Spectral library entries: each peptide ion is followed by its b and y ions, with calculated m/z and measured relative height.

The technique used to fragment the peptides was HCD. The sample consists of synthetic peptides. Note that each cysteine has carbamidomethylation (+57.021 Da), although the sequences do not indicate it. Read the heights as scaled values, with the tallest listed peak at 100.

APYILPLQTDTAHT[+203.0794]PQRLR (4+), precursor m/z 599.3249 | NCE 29
• 169.097 24.0 = b2
• 175.119 6.0 = y1
• 332.160 17.0 = b3
• 445.245 13.0 = b4
• 500.258 4.0 = y11+++
• 555.804 13.0 = y7++
• 558.329 39.0 = b5
• 591.323 15.0 = y8++
• 612.990 100.0 = y14+++
• 641.847 23.0 = y9++
• 650.685 46.0 = y15+++
• 655.381 18.0 = b6
• 699.360 38.0 = y10++
• 749.884 93.0 = y11++
• 768.465 14.0 = b7
• 813.913 41.0 = y12++
• 870.455 14.0 = y13++
• 918.982 53.0 = y14++
• 975.524 6.0 = y15++

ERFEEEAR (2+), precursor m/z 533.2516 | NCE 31
• 175.119 23.0 = y1
• 246.156 100.0 = y2
• 286.151 10.0 = b2
• 375.199 16.0 = y3
• 390.680 2.0 = y6++
• 433.219 2.0 = b3
• 468.730 75.0 = y7++
• 504.241 20.0 = y4
• 562.262 12.0 = b4
• 633.284 12.0 = y5
• 691.305 22.0 = b5
• 780.352 34.0 = y6
• 820.347 71.0 = b6
• 891.384 17.0 = b7

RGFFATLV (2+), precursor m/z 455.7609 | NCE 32
• 118.086 35.0 = y1
• 231.170 20.0 = y2
• 290.156 2.0 = b5++
• 340.679 3.0 = b6++
• 361.198 9.0 = b3
• 508.267 29.0 = b4
• 579.304 40.0 = b5
• 680.352 100.0 = b6
• 793.436 33.0 = b7